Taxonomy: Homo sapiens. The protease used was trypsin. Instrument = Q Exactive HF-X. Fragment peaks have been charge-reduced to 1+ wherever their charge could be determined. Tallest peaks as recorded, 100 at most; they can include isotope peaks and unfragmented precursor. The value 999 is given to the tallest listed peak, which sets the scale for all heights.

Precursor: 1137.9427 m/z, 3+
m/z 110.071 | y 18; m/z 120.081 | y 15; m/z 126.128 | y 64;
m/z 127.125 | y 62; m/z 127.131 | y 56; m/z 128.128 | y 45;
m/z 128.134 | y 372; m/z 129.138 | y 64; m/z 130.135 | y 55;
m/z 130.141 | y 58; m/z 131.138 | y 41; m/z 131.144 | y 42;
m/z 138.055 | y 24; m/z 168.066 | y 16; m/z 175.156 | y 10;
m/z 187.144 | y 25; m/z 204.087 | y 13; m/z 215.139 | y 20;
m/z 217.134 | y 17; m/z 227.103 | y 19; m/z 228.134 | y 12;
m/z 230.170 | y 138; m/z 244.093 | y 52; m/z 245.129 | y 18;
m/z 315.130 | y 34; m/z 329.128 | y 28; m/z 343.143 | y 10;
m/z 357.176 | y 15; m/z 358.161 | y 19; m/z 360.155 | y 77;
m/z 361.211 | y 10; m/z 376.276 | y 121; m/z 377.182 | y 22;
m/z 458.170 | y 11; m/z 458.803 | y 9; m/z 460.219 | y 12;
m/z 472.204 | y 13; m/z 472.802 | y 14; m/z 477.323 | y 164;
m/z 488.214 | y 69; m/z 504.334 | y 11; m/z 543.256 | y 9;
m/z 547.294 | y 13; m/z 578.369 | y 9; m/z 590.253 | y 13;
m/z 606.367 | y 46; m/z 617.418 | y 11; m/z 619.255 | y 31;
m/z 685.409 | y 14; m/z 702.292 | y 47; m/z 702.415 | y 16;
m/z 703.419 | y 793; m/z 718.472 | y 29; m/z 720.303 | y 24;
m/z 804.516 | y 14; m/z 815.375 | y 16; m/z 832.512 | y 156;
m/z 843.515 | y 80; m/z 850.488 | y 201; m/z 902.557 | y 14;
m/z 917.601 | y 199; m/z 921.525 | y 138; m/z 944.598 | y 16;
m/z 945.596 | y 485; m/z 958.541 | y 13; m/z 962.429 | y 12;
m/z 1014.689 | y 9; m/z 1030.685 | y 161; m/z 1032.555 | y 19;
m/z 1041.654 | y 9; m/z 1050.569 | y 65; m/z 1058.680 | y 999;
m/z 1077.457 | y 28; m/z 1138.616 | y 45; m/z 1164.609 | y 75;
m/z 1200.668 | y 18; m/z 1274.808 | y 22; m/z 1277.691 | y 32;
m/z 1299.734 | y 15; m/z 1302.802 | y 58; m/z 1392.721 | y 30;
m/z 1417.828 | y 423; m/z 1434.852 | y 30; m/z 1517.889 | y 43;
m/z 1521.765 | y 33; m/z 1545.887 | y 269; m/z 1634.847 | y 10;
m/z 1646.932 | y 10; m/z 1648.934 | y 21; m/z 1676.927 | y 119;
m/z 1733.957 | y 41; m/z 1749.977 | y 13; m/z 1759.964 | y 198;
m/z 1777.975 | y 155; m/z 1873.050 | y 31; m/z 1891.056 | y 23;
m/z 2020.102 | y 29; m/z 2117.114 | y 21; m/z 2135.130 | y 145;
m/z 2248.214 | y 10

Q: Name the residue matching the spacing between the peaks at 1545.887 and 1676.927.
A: Peak-to-peak difference 131.040; matches methionine (M), residue mass 131.040.

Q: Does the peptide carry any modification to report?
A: Yes. What should be reported: a TMT 6/10/11-plex tag on the N-terminus, a TMT 6/10/11-plex tag on K2 and a TMT 6/10/11-plex tag on K23.

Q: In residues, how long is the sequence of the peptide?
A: It contains 23 residues.

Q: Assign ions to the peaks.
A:
120.081	imm. F
126.128	reporter
127.125	reporter
127.131	reporter
128.128	reporter
128.134	reporter
129.138	reporter
130.135	reporter
130.141	reporter
131.138	reporter
131.144	reporter
187.144	int(TI-CO)
215.139	int(TI)
217.134	int(PF-CO)
227.103	int(PE)
228.134	int(NL)
230.170	whole tag
244.093	int(DQ)
245.129	int(PF)
315.130	int(NEA)
357.176	int(LNE)
358.161	int(IED)
360.155	int(PFD)
361.211	b1
376.276	y1
472.204	int(EDLN)
477.323	y2
488.214	int(PFDQ)
578.369	b6^2+
606.367	y3
619.255	int(PFDQM)
685.409	y4-H2O
703.419	y4
718.472	b2
720.303	int(PFDQMT)
804.516	a3
832.512	b3
850.488	y5
917.601	a4
921.525	y6
945.596	b4
1030.685	a5
1032.555	y7-H2O
1041.654	b5-NH3
1050.569	y7
1058.680	b5
1164.609	y8
1274.808	a7
1277.691	y9
1302.802	b7
1392.721	y10
1417.828	b8
1517.889	a9
1521.765	y11
1545.887	b9
1634.847	y12
1648.934	a10
1676.927	b10
1749.977	a11
1759.964	b11-H2O
1777.975	b11
1873.050	b12-H2O
1891.056	b12
2020.102	b13
2117.114	b14-H2O
2135.130	b14
2248.214	b15

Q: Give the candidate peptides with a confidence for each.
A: [+229.1629]-MK[+229.1629]NLIPFDQMTIEDLNEAFPETK[+229.1629]
Confidence: confident, 99%

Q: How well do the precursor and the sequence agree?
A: By calculation the m/z is 1137.9431, which means an error of -0.3 ppm.

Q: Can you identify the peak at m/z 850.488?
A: Ion y5 is the peak at m/z 850.488: the last 5 residues (FPETK), charge 1+.

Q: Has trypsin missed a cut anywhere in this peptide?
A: The sequence shows 1: after K2.